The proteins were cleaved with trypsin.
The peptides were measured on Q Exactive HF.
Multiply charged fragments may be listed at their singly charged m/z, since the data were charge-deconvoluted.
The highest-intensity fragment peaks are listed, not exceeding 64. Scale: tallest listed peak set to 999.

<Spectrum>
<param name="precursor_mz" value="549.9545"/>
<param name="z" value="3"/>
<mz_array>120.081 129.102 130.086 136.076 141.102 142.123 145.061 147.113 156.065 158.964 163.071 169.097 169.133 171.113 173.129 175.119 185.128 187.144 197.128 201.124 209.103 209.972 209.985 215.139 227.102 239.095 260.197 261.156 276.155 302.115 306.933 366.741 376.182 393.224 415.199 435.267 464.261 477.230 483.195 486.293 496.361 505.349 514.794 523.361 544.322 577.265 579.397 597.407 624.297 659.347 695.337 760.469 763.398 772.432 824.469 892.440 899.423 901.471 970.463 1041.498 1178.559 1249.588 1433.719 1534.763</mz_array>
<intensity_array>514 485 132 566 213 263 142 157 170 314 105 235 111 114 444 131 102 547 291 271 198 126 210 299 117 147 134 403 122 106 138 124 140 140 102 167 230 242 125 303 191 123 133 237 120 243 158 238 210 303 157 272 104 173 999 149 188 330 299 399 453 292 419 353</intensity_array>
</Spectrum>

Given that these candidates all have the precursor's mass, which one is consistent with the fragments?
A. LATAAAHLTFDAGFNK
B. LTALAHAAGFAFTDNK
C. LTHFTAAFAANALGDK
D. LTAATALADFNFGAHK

B

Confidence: confident, 99%
Ion assignments:
120.081	immonium F
129.102	y1-H2O+
130.086	y1-NH3+
147.113	y1+
187.144	a2+
197.128	b2-H2O+
215.139	b2+
261.156	y2+
376.182	y3+
393.224	internal-ALAH
477.230	y4+
624.297	y5+
695.337	y6+
899.423	y8+
970.463	y9+
1041.498	y10+
1178.559	y11+
1249.588	y12+
1433.719	y14+
1534.763	y15+